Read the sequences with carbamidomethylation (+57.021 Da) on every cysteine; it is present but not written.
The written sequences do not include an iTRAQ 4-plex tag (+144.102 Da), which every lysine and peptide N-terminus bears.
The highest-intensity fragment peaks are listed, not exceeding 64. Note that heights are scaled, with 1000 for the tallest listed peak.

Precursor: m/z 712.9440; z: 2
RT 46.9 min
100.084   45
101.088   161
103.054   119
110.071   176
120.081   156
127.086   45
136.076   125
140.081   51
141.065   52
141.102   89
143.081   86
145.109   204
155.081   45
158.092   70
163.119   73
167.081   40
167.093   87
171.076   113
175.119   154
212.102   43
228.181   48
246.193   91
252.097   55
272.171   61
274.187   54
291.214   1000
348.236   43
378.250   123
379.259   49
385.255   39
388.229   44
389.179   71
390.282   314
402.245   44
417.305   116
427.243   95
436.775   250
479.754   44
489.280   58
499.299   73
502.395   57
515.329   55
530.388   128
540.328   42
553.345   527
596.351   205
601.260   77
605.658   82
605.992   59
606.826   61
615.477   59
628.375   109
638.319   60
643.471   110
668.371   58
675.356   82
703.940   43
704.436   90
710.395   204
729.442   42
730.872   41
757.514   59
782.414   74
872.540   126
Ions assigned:
  291.214 y1
  390.282 y2
  553.345 y3
  668.371 y4
  782.414 y5
  417.305 b1
  530.388 b2
  643.471 b3
  757.514 b4
  379.259 b4^2
  872.540 b5
  436.775 b5^2
  274.187 y1-NH3
  502.395 a2
  615.477 a3
  703.940 precursor-H2O^2
  704.436 precursor-NH3^2
  136.076 imm. Y
  145.109 intact tag
Peptide: KLINDYVK
Probability: 99%
Modifications: only the fixed ones; Molecular formula: C58[13C]9H113N14[15N]3O16; Theoretical neutral mass: 1423.8764 Da; Explained intensity: 49%; Bond coverage: 7 of 7; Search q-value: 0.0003; From protein: Alpha-1-antichymotrypsin (SERPINA3, P01011); Residues: 178-185; Protein's organism: Homo sapiens; Observed mass: 1423.873 Da; Stretches of unproven order: none

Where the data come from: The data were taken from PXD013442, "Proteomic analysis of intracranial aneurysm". The material is from Homo sapiens. Sample conditions: material: brain vessel tissue; groups in itraq mix: control and three intracranial aneurysm subgroups (pooled). Proteolysis was carried out with trypsin. Spectra were recorded on LTQ Orbitrap using HCD fragmentation.